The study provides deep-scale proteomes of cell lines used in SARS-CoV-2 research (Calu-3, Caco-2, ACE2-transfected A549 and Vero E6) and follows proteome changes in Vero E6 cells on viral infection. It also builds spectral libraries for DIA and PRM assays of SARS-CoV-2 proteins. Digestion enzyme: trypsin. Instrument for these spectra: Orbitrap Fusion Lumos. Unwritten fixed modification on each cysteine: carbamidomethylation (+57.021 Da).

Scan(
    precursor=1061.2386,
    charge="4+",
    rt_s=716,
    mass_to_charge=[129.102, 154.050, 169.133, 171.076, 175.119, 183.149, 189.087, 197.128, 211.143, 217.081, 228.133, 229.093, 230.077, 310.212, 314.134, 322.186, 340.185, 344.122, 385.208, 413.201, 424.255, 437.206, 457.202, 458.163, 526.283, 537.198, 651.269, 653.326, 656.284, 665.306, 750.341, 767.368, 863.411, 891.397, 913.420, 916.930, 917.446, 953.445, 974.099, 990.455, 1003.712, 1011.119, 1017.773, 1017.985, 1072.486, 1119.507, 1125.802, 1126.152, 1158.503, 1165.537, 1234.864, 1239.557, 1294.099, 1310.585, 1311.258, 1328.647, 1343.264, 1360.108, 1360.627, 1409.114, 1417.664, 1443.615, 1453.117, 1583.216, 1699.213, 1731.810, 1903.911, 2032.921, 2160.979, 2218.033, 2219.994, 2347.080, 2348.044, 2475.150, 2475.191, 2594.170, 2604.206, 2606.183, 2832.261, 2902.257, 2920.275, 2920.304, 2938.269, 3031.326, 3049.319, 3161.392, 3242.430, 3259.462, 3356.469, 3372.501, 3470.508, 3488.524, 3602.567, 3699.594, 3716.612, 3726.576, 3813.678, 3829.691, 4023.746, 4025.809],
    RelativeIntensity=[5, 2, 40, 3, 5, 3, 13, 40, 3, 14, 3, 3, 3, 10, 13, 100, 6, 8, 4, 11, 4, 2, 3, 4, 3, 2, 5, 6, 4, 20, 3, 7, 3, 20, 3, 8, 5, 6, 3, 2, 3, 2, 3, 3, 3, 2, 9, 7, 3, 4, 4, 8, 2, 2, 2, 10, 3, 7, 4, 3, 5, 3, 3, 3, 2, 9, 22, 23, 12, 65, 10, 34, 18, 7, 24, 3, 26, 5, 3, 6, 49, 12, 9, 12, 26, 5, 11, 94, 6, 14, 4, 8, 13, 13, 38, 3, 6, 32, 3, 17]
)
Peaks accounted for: 169.133 = internal PV-CO, 175.119 = y1, 183.149 = internal PL-CO, 189.087 = a2, 197.128 = internal PV, 211.143 = internal PL, 217.081 = b2, 228.133 = internal IN, 229.093 = internal NN, 310.212 = internal PVI, 314.134 = b3, 322.186 = y2, 340.185 = internal PLE, 344.122 = internal PMD, 413.201 = b4, 437.206 = y3, 457.202 = internal INND, 526.283 = b5, 656.284 = internal PLESND, 665.306 = y5, 891.397 = y7, 916.930 = y15++, 974.099 = y25+++, 990.455 = y8, 1072.486 = y18-NH3++, 1165.537 = y20-NH3++, 1239.557 = y32+++, 1294.099 = y22-NH3++, 1328.647 = y11, 1360.108 = y23++, 1731.810 = y14, 1903.911 = y16, 2032.921 = y17, 2160.979 = y18, 2218.033 = y19, 2347.080 = y20, 2475.191 = y21, 2604.206 = y22, 2902.257 = y25-H2O, 2920.304 = y25, 3031.326 = y26-H2O, 3049.319 = y26, 3242.430 = y28-NH3, 3259.462 = y28, 3356.469 = y29-NH3, 3470.508 = y30-H2O, 3488.524 = y30, 3602.567 = y31, 3699.594 = y32-NH3, 3716.612 = y32, 3829.691 = y33, 4025.809 = y35
Likeliest peptide: SEPVINNDNPLESNDEKEGQEATCSRPQIVPEPMDFR
Chance of being right: 0.99
Lower-ranked matches: none close
Modifications: only the fixed ones
Matched intensity: 77%
Cleavages seen: 26 of 36